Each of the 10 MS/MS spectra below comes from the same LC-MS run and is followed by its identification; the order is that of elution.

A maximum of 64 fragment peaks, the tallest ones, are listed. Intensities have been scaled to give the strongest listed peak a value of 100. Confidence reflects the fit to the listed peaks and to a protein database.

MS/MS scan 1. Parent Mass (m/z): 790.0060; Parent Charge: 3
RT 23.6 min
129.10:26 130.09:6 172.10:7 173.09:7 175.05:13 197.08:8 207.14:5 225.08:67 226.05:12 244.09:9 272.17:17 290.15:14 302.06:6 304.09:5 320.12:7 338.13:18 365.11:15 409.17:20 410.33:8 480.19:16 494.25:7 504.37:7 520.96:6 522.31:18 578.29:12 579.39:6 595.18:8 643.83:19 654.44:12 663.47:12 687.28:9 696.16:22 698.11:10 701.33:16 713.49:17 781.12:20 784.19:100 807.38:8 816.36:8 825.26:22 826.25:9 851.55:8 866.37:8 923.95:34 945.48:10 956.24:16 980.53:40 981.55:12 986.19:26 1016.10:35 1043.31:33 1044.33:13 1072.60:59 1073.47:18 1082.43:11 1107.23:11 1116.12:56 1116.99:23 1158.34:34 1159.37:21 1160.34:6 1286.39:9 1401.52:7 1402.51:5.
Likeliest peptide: HSLALGSATEDKDSMETDDCSR
Assignment confidence: highly likely, 90%
Source protein: Nucleoporin NUP188 (NUP188, Q5SRE5)
Fragment matches: y1+ (175.05) | y3+ (365.11) | y4+ (480.19) | y5+ (595.18) | y6+ (696.16) | y7+ (825.26) | y8+ (956.24) | y9+ (1043.31) | y10+ (1158.34) | y11+ (1286.39) | y11++ (643.83) | y12+ (1401.52) | y12++ (701.33) | y14++ (816.36) | y17++ (923.95) | y18++ (980.53) | y19++ (1016.10) | y20++ (1072.60) | y21++ (1116.12) | b2+ (225.08) | b3+ (338.13) | b4+ (409.17) | b6++ (290.15) | b11+ (1082.43) | b13++ (663.47) | y2-H2O+ (244.09) | b2-H2O+ (207.14) | b3-H2O+ (320.12) | b5-H2O+ (504.37) | b13-H2O++ (654.44) | a2+ (197.08) | a5+ (494.25) | b5+ or y9++ (522.31) | precursor-H2O+++ (784.19) | y7+ isotope (826.25) | y9+ isotope (1044.33) | y10+ isotope (1159.37) | y12+ isotope (1402.51)

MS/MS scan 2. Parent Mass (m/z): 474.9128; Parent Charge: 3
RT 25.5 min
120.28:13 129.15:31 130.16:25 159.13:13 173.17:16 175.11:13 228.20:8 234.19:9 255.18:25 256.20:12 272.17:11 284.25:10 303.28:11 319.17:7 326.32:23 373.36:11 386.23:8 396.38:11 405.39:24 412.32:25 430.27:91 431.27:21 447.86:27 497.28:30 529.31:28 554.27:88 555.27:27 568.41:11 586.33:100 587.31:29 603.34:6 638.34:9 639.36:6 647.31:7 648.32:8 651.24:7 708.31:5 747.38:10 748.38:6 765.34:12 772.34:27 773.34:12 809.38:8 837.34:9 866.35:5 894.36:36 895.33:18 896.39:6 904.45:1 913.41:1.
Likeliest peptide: ARGPDGPWGVGTPR
Assignment confidence: almost certain, 99%
Monoisotopic mass: 1421.7164 Da; Precursor mass error: +0.1 ppm; Source protein: Rho guanine nucleotide exchange factor 40 (ARHGEF40, Q8TER5)
Fragment matches: y1+ (175.11) | y2+ (272.17) | y3+ (373.36) | y4+ (430.27) | y5+ (529.31) | y6+ (586.33) | y7+ (772.34) | b2+ (228.20) | b6+ (554.27) | b7+ (651.24) | b7++ (326.32) | b8+ (837.34) | b9+ (894.36) | b9++ (447.86) | y2-NH3+ (255.18) | y4-H2O+ (412.32) | b5+ or b10++ (497.28) | imm(W) (159.13) | y4+ isotope (431.27) | b6+ isotope (555.27) | y6+ isotope (587.31) | y7+ isotope (773.34) | b9+ isotope (895.33)

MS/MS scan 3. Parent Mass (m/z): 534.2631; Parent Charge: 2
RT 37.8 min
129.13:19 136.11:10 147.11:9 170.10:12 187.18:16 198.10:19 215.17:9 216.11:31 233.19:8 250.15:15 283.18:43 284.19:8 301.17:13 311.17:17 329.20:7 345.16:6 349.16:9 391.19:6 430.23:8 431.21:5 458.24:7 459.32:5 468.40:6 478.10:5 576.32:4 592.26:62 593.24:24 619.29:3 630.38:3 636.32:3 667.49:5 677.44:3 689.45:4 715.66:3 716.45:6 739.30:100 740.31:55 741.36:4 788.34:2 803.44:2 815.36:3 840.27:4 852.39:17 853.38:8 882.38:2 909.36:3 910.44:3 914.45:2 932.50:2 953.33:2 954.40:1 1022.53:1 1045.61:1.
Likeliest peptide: GGTLFGGEVCK
Assignment confidence: highly likely, 90%
Source protein: Lamina-associated polypeptide 2, isoform alpha (TMPO, P42166)
Fragment matches: y1+ (147.11) | y2+ (250.15) | y3+ (349.16) | y4+ (478.10) | y6+ (592.26) | y7+ (739.30) | y8+ (852.39) | y9+ (953.33) | b3+ (216.11) | b4+ (329.20) | y1-H2O+ (129.13) | b3-H2O+ (198.10) | b4-H2O+ (311.17) | b5-H2O+ (458.24) | a4+ (301.17) | y6+ isotope (593.24) | y7+ isotope (740.31) | y8+ isotope (853.38) | y9+ isotope (954.40)

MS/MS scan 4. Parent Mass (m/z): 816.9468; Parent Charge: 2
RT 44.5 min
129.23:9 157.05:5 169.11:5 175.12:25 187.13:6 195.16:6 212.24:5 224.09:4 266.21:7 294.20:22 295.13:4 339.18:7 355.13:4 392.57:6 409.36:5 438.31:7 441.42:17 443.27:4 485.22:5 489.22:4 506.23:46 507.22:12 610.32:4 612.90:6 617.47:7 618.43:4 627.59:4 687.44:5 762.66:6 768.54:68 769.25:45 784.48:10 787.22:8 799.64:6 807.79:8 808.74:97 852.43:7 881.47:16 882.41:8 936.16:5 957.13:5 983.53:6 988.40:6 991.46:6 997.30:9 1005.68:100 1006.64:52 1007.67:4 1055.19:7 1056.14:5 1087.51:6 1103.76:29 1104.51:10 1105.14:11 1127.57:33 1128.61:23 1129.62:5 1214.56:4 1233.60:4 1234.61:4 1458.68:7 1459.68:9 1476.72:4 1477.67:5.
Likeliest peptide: RFSDQFPLPLKER
Assignment confidence: highly likely, 90%
Monoisotopic mass: 1631.8784 Da; Precursor mass error: +0.4 ppm; Source protein: Transportin-1 (TNPO1, Q92973)
Fragment matches: y1+ (175.12) | y7+ (852.43) | y9+ (1127.57) | y12+ (1476.72) | b4+ (506.23) | b8+ (991.46) | y1-H2O+ (157.05) | y12-NH3+ (1459.68) | b4-NH3+ (489.22) | a1+ (129.23) | precursor-H2O++ (807.79) | precursor-NH3++ (808.74) | b4+ isotope (507.22) | y9+ isotope (1128.61)

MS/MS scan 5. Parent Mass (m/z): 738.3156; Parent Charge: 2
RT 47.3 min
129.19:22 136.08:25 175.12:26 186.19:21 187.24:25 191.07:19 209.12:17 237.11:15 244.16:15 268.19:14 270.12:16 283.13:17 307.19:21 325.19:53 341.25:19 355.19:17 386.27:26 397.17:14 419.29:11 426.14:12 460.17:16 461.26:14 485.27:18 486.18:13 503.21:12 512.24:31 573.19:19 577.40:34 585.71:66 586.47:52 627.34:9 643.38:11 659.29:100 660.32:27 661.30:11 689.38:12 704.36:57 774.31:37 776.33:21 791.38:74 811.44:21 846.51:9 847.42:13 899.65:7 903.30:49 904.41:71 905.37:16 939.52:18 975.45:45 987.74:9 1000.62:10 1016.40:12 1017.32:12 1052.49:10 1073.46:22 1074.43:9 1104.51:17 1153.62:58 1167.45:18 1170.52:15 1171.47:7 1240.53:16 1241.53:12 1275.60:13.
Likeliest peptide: SCDPGLEDPCGLNR
Assignment confidence: highly likely, 90%
Source protein: Exportin-5 (XPO5, Q9HAV4)
Fragment matches: y1+ (175.12) | y6+ (659.29) | y7+ (774.31) | y8+ (903.30) | y9+ (1016.40) | y10+ (1073.46) | y11+ (1170.52) | y11++ (585.71) | y12++ (643.38) | b2+ (191.07) | b5+ (460.17) | b6+ (573.19) | y6+ isotope (660.32) | y11+ isotope (1171.47)

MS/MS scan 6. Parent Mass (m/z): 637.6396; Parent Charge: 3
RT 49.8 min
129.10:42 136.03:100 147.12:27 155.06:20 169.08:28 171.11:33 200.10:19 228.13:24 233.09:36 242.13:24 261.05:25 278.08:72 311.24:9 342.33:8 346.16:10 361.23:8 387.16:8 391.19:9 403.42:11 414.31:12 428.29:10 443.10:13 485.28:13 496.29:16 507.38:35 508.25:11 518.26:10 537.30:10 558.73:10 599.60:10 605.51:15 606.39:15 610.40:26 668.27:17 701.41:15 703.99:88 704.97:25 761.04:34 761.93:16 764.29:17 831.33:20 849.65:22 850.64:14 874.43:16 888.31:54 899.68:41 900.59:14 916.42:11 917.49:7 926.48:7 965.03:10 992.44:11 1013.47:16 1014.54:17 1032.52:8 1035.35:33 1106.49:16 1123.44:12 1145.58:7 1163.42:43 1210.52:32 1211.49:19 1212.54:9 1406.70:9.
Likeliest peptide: YNINPVSMDICKQEEK
Assignment confidence: highly likely, 90%
Source protein: Alpha-aminoadipic semialdehyde synthase, mitochondrial (AASS, Q9UDR5)
Fragment matches: y1+ (147.12) | y6+ (764.29) | y8+ (992.44) | y9+ (1123.44) | y10+ (1210.52) | y12+ (1406.70) | y12++ (703.99) | y13++ (761.04) | b2+ (278.08) | b3+ (391.19) | b6+ (701.41) | y1-H2O+ (129.10) | y3-H2O+ (387.16) | y9-NH3+ (1106.49) | b2-NH3+ (261.05) | imm(Y) (136.03) | y10+ isotope (1211.49)

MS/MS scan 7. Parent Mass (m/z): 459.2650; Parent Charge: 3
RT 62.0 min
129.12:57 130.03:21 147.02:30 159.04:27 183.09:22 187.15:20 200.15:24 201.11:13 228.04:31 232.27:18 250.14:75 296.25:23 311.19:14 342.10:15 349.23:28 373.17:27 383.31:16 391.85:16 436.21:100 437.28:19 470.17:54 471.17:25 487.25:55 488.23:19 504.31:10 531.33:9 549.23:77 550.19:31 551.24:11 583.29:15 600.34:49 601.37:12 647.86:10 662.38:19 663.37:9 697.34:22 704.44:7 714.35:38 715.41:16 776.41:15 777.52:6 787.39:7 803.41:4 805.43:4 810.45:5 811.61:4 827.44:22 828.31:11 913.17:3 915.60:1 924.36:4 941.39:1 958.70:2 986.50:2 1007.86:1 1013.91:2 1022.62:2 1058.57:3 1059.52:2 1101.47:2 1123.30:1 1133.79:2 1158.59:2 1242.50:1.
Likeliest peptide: KMININILSVCK
Assignment confidence: highly likely, 90%
Source protein: Very-long-chain 3-oxoacyl-CoA reductase (HSD17B12, Q53GQ0)
Fragment matches: y1+ (147.02) | y2+ (250.14) | y3+ (349.23) | y4+ (436.21) | y5+ (549.23) | y6+ (662.38) | y7+ (776.41) | b3+ (373.17) | b3++ (187.15) | b4+ (487.25) | b5+ (600.34) | b6+ (714.35) | b7+ (827.44) | y1-H2O+ (129.12) | y5-H2O+ (531.33) | b5-NH3+ (583.29) | b6-NH3+ (697.34) | b7-NH3+ (810.45) | y4+ isotope (437.28) | b4+ isotope (488.23) | y5+ isotope (550.19) | b5+ isotope (601.37) | y6+ isotope (663.37) | b6+ isotope (715.41) | y7+ isotope (777.52) | b7+ isotope (828.31)

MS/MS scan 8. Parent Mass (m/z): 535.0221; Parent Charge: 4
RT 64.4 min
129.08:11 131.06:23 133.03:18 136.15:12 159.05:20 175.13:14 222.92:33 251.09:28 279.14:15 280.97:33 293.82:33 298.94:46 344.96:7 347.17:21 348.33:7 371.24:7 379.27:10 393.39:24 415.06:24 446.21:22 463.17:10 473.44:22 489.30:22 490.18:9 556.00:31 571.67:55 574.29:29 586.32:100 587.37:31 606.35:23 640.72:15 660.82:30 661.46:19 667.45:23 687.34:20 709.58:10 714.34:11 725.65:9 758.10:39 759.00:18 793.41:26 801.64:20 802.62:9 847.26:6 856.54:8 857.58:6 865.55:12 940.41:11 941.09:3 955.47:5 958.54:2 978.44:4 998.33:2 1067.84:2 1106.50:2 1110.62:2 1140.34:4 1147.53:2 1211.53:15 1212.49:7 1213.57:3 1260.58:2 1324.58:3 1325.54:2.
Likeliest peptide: KNQHLASFPGWLAMAHLSE
Assignment confidence: highly likely, 90%
Monoisotopic mass: 2136.0575 Da; Precursor mass error: +0.8 ppm; Source protein: Isoform 3 of FYVE and coiled-coil domain-containing protein 1 (FYCO1, Q9BQS8-3)
Fragment matches: y5+ (556.00) | y6+ (687.34) | y7+ (758.10) | y11+ (1211.53) | y11++ (606.35) | b3+ (371.24) | b13++ (725.65) | y13-H2O++ (714.34) | imm(W) (159.05) | y11+ isotope (1212.49)

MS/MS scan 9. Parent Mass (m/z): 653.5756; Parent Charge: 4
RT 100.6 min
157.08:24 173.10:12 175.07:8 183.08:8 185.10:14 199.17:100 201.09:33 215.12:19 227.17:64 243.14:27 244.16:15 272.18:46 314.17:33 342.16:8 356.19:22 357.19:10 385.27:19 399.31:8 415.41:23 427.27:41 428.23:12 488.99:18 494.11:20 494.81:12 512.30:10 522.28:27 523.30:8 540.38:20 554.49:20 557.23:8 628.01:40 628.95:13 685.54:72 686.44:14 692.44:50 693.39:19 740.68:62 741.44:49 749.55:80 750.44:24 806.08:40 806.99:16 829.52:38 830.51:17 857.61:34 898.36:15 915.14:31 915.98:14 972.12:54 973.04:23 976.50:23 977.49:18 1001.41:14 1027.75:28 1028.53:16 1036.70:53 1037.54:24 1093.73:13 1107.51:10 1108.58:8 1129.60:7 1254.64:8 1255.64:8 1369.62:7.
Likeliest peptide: ILEAIENDCIQDFMFHGIHLPR
Assignment confidence: highly likely, 90%
Source protein: Condensin-2 complex subunit G2 (NCAPG2, Q86XI2)
Fragment matches: y1+ (175.07) | y2+ (272.18) | y3+ (385.27) | y4+ (522.28) | y6+ (692.44) | y7+ (829.52) | y7++ (415.41) | y8+ (976.50) | y8++ (488.99) | y9+ (1107.51) | y9++ (554.49) | y10+ (1254.64) | y10++ (628.01) | y11+ (1369.62) | y11++ (685.54) | y12++ (749.55) | y13++ (806.08) | y14++ (857.61) | y15++ (915.14) | y16++ (972.12) | y17++ (1036.70) | b2+ (227.17) | b3+ (356.19) | b4+ (427.27) | b5+ (540.38) | b8+ (898.36) | b9+ (1001.41) | y1-H2O+ (157.08) | a2+ (199.17) | a4+ (399.31) | b4+ isotope (428.23) | y4+ isotope (523.30) | y6+ isotope (693.39) | y7+ isotope (830.51) | y8+ isotope (977.49) | y9+ isotope (1108.58) | y10+ isotope (1255.64)

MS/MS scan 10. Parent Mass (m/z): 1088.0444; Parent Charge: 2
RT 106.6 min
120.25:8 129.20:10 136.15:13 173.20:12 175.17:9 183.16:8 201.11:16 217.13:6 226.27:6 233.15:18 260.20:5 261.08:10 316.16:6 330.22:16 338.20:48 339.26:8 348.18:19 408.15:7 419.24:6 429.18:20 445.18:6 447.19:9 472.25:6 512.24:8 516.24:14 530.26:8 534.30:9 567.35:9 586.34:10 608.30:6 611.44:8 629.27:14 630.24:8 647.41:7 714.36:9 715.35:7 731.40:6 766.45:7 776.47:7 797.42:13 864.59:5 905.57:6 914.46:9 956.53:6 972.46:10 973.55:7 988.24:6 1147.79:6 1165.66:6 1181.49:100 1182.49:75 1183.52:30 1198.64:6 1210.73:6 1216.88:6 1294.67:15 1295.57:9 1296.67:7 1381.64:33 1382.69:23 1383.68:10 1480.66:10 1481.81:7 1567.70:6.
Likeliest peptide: SIFPYSVSLPQSCSILDYR
Assignment confidence: highly likely, 90%
Source protein: Cytoplasmic dynein 2 heavy chain 1 (DYNC2H1, Q8NCM8)
Fragment matches: y1+ (175.17) | y2+ (338.20) | y8+ (956.53) | y10+ (1181.49) | y11+ (1294.67) | y12+ (1381.64) | y13+ (1480.66) | y14+ (1567.70) | y16++ (914.46) | y17++ (988.24) | b2+ (201.11) | b3+ (348.18) | b4+ (445.18) | b5+ (608.30) | y16-H2O++ (905.57) | b2-H2O+ (183.16) | b3-H2O+ (330.22) | b7-H2O+ (776.47) | a2+ (173.20) | imm(F) (120.25) | imm(Y) (136.15) | y10+ isotope (1182.49) | y11+ isotope (1295.57) | y12+ isotope (1382.69) | y13+ isotope (1481.81)

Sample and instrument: Organism of origin: Homo sapiens. The study asks whether the two splice isoforms of CDC42, the ubiquitous (CDC42u) and the brain isoform (CDC42b), bind different partners. GFP-tagged constitutively active forms of each isoform, and a GFP-only control, were expressed in HEK cells and pulled down with GFP-Trap beads. Co-precipitated proteins were identified by LC-MS/MS with 4 replicates per condition. Conditions of this sample: strain: HEK; material: cell lysate; extract: GFP-Trap immunoprecipitation, on-bead trypsin/LysC digest; time: 2 days after transfection. Enzyme used for proteolysis: trypsin. How were the spectra acquired? On Orbitrap Fusion, using HCD. Fragments were measured at unit resolution, so match them within 0.5 m/z.